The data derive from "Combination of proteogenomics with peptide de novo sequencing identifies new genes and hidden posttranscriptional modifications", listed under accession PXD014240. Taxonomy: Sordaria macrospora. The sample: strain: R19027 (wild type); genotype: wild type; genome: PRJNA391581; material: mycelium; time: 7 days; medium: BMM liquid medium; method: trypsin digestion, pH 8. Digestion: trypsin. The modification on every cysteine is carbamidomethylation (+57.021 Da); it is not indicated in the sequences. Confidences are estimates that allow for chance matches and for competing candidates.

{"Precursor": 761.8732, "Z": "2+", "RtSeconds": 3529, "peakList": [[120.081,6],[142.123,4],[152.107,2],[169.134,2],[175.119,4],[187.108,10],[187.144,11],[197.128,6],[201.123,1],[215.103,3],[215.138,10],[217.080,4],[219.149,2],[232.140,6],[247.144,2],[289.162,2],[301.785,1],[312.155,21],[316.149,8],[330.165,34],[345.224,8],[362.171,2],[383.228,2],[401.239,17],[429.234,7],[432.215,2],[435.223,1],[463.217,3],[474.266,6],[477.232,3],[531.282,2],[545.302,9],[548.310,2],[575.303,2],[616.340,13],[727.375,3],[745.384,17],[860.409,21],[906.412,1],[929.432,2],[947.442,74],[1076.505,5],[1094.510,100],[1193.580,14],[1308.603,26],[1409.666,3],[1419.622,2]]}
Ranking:
1) LTDVFSDEAAELGR [0.99]
Elemental formula: C65H103N17O25; Calculated mass: 1521.7311 Da; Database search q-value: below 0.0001; Taxon: Sordaria macrospora; Neutral mass: 1521.732 Da; Residues whose order the peaks leave open: L1-T2
Labelled peaks: immonium F at 120.081; y1 at 175.119; DV-CO internal at 187.108; a2 at 187.144; b2-H2O at 197.128; DV internal at 215.103; b2 at 215.138; TD internal at 217.080; VF-CO internal at 219.149; y2 at 232.140; VF internal at 247.144; b3-H2O at 312.155; TDV internal at 316.149; b3 at 330.165; y3 at 345.224; DVF internal at 362.171; a4 at 401.239; b4 at 429.234; TDVF internal at 463.217; y4 at 474.266; y5 at 545.302; y6 at 616.340; y7-H2O at 727.375; y7 at 745.384; y8 at 860.409; y9-H2O at 929.432; y9 at 947.442; y10-H2O at 1076.505; y10 at 1094.510; y11 at 1193.580; y12 at 1308.603